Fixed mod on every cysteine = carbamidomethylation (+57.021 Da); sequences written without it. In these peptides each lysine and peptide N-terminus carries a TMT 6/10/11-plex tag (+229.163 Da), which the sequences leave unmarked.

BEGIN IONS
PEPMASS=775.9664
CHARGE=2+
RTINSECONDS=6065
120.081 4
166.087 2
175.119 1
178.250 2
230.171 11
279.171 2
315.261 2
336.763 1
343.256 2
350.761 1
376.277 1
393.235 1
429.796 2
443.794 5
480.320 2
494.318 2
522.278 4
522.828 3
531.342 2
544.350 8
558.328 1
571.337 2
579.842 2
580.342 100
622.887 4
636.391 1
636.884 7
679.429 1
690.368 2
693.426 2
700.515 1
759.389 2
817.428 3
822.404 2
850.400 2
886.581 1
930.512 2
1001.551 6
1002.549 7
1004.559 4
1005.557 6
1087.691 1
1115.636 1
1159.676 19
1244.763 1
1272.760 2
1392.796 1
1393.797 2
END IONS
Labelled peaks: 166.087 (y1) | 279.171 (y2) | 343.256 (b1) | 700.515 (b2) | 886.581 (b4) | 494.318 (b5 2+) | 522.828 (b6 2+) | 1159.676 (b7) | 580.342 (b7 2+) | 1272.760 (b8) | 636.884 (b8 2+) | 693.426 (b9 2+) | 571.337 (b7-H2O 2+) | 315.261 (a1) | 1244.763 (a8) | 120.081 (F immonium) | 230.171 (tag ion)
Proposed peptides: {"LKGETGDILF": "99%"}
Explained intensity: 67%
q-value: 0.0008
Termini: one end was not made by the enzyme

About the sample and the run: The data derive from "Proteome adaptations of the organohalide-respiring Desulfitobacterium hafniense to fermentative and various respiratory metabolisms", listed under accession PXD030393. The origin of the sample is Desulfitobacterium hafniense DCB-2. Experimental condition: strain: DCB-2; material: cells; extract: OFF-Gel peptide fraction; fraction: 01. The peptides result from digestion with trypsin. Instrument: Orbitrap Fusion Lumos, HCD.